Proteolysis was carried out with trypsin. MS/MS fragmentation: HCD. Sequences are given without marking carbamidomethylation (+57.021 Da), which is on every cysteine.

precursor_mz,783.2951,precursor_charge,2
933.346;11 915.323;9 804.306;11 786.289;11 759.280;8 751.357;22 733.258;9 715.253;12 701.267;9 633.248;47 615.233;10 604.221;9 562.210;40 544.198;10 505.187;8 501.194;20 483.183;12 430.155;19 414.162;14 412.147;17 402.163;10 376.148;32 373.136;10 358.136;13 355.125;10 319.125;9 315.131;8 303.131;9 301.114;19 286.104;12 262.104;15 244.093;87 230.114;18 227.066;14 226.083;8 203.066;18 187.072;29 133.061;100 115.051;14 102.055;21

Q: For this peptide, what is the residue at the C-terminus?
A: N = asparagine.

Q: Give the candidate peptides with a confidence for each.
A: SDTQGDEAEAGEGGEN
Confidence: 0.99

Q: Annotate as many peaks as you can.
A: 102.055 imm(E); 115.051 y1-18; 133.061 y1; 187.072 int GE; 203.066 b2; 230.114 int TQ; 244.093 y2-18; 262.104 y2; 286.104 b3-18; 301.114 y3-18; 315.131 int AGEG; 319.125 y3; 358.136 y4-18; 373.136 int GDEA; 376.148 y4; 402.163 int DTQG; 414.162 b4-18; 430.155 int QGDE; 505.187 y5; 544.198 y6-18; 562.210 y6; 604.221 b6; 615.233 y7-18; 633.248 y7; 715.253 b7-18; 733.258 b7; 786.289 b8-18; 804.306 b8; 915.323 b9-18; 933.346 b9

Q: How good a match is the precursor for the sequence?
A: Theoretical m/z = 783.2953, thus error = -0.3 ppm.

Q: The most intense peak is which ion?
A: The peak at m/z 133.061 is y1: the last residue (N), charge 1+.